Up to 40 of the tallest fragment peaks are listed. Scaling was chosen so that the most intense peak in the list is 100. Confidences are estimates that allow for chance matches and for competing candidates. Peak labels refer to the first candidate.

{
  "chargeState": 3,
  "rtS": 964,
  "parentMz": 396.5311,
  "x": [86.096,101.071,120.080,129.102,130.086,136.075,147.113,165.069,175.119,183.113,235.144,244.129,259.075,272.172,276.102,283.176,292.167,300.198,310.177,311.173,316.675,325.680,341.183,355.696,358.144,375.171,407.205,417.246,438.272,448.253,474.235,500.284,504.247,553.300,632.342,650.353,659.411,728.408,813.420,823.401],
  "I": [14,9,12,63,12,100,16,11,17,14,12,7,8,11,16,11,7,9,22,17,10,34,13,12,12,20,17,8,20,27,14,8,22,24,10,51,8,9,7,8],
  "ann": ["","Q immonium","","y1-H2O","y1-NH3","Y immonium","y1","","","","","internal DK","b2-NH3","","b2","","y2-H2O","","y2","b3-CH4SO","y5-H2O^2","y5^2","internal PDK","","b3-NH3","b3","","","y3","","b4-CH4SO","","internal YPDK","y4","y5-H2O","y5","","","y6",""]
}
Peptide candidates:
#1 M[+15.9949]QVYPDKYK 99%
PTMs: oxidation on M1 | Matched intensity: 71% | Backbone bonds with an ion: 7 of 8 | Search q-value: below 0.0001 | From protein: Phosphate carrier, putative (TGME49_278990, A0A125YTR3) | Taxon: Toxoplasma gondii | Precursor neutral mass: 1186.571 Da

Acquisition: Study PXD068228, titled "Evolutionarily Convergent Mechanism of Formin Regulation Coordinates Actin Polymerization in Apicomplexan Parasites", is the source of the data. Sample species: Toxoplasma gondii ME49. Conditions of this sample: strain: ME49; extract: in-gel tryptic digest. Digestion enzyme: trypsin. Note that the instrument was Orbitrap Eclipse.